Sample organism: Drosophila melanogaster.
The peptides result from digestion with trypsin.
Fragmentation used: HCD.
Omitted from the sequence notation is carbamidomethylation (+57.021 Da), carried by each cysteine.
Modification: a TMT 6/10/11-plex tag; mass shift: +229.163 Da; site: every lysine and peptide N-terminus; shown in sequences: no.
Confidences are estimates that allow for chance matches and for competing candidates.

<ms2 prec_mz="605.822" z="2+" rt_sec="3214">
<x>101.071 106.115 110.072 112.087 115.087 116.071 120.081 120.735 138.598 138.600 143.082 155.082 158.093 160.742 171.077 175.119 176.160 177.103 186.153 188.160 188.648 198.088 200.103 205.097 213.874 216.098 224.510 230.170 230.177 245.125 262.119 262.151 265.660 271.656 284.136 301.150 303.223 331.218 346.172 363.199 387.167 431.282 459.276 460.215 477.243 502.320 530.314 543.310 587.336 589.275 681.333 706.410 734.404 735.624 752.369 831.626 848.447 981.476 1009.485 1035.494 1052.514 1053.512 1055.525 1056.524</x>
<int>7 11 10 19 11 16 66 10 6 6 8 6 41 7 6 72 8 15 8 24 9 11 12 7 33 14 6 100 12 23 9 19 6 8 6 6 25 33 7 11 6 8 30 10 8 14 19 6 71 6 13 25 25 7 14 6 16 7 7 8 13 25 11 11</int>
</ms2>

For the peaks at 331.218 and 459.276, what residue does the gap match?
Measured gap 128.058 versus residue mass 128.059: a match to glutamine (Q).

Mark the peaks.
m/z 175.119: y1 +R
m/z 262.151: y2 +S
m/z 363.199: y3 +T
m/z 477.243: y4 +N
m/z 681.333: y6 +GF
m/z 752.369: y7 +A
m/z 331.218: b1 +T
m/z 459.276: b2 +Q
m/z 530.314: b3 +A
m/z 587.336: b4 +G
m/z 734.404: b5 +F
m/z 848.447: b6 +N
m/z 158.093: y1-NH3
m/z 245.125: y2-NH3
m/z 346.172: y3-NH3
m/z 460.215: y4-NH3
m/z 303.223: a1
m/z 431.282: a2
m/z 502.320: a3
m/z 706.410: a5
m/z 177.103: internal GF-CO
m/z 198.088: internal NT-H2O
m/z 200.103: internal QA
m/z 205.097: internal GF
m/z 216.098: internal NT
m/z 262.119: internal FN
m/z 101.071: immonium Q
m/z 112.087: immonium R-NH3
m/z 120.081: immonium F
m/z 230.170: cleaved tag

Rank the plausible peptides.
TQAGFNTSR [confident, 99%]

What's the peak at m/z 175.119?
At m/z 175.119 the ion is y1, which denotes the last residue (R), charge 1+.

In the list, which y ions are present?
y1, y2, y3, y4, y6 and y7.

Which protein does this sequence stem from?
Protein mahjong (mahj, Q9W2F2), residues 1124 to 1132.

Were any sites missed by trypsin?
No missed cleavages.